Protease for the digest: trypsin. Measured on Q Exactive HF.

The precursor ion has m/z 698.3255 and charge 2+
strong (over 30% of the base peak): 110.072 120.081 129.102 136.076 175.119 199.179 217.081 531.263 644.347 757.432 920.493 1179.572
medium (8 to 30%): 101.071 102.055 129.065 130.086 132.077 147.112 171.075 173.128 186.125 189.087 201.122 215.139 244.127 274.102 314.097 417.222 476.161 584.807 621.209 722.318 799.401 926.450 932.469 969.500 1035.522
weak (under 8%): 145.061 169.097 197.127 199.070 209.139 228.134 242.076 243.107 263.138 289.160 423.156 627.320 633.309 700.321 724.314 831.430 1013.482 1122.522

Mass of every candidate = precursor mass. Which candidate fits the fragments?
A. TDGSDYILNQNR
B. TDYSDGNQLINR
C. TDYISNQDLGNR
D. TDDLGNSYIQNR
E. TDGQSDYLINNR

A fits best.

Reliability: 99%
Assignments:
| m/z | ion |
|---|---|
| 644.35 | y5 |
| 757.43 | y6 |
| 531.26 | y4 |
| 136.08 | imm. Y |
| 920.49 | y7 |
| 1179.57 | y10 |
| 175.12 | y1 |
| 217.08 | b2 |
| 1035.52 | y8 |
| 417.22 | y3 |
| 621.21 | b6-H2O |
| 476.16 | b5 |
| 274.10 | b3 |
| 189.09 | a2 |
| 101.07 | imm. Q |
| 243.11 | NQ internal |
| 289.16 | y2 |
| 627.32 | y5-NH3 |
| 145.06 | GS internal |
| 228.13 | LN internal |
| 199.07 | b2-H2O |